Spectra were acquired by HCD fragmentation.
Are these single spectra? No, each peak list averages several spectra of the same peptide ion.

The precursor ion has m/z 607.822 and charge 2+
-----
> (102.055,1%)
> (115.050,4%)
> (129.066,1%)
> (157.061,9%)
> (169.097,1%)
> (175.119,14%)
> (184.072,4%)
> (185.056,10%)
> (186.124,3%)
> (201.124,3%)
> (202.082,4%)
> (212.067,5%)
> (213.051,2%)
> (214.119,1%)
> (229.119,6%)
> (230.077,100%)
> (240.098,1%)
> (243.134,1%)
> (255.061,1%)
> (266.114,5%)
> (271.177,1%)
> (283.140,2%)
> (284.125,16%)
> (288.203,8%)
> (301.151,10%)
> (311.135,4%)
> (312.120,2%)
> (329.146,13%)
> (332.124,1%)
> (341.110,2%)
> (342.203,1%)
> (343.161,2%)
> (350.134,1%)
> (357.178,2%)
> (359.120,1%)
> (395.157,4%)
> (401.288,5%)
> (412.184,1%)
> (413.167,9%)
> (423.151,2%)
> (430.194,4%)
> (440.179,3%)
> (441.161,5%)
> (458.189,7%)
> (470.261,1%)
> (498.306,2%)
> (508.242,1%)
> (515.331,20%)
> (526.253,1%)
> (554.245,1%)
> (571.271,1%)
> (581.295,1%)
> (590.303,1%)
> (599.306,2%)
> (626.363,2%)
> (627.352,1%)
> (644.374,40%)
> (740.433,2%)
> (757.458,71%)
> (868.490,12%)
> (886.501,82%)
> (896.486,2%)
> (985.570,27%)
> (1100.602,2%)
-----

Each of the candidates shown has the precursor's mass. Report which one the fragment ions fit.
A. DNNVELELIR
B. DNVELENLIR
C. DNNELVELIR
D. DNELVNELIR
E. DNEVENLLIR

It's B: DNVELENLIR. Matches among the b and y ions: 5 for A, 12 for B, 5 for C, 8 for D and 8 for E.

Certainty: very strong, 99%
Labelled peaks:
- 175.119: y1
- 288.203: y2
- 401.288: y3
- 515.331: y4
- 644.374: y5
- 757.458: y6
- 886.501: y7
- 985.570: y8
- 230.077: b2
- 329.146: b3
- 458.189: b4
- 571.271: b5
- 271.177: y2-NH3
- 498.306: y4-NH3
- 626.363: y5-H2O
- 627.352: y5-NH3
- 740.433: y6-NH3
- 868.490: y7-H2O
- 212.067: b2-H2O
- 213.051: b2-NH3
- 311.135: b3-H2O
- 312.120: b3-NH3
- 440.179: b4-H2O
- 441.161: b4-NH3
- 554.245: b5-NH3
- 202.082: a2
- 301.151: a3
- 430.194: a4
- 599.306: p-NH3²⁺
- 186.124: int(NV-CO)
- 201.124: int(VE-CO)
- 214.119: int(NV)
- 229.119: int(VE)
- 243.134: int(EL)
- 342.203: int(VEL)
- 343.161: int(NVE)
- 357.178: int(LEN)
- 470.261: int(LENL)
- 102.055: E immonium